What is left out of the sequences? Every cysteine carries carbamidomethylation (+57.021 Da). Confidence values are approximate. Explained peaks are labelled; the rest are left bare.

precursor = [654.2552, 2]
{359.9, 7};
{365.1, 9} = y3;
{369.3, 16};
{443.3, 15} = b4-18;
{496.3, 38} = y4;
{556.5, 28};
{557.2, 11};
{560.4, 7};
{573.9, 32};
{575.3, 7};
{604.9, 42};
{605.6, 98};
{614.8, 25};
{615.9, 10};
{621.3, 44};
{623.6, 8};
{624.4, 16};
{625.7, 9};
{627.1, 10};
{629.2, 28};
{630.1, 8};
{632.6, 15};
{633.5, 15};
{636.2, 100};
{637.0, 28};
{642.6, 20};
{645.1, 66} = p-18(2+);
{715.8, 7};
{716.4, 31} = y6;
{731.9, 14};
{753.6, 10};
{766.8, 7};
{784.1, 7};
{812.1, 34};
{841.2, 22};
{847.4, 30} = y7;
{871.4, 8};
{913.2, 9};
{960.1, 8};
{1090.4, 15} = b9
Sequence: [+43.0058]-DNSTMGYMM[+15.9949]AK
Chance of being right: 0.75
Other possibilities: [+43.0058]-DNSTMGYM[+15.9949]MAK (0.05)
Protein match: Heat shock protein HSP 90-beta (Hsp90ab1, P11499)
Protein's organism: Mus musculus
Precursor neutral mass: 1306.496 Da

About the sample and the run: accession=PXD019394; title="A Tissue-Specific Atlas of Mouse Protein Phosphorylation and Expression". The sample was prepared from Mus musculus. Sample details: run type: fraction series; material: testis; extract: phosphopeptides, SCX-IMAC enrichment; fraction: 3. The peptides come from proteins digested with trypsin. Instrument: LTQ Orbitrap; fragmentation: CID. Fragment tolerance: 0.5 m/z.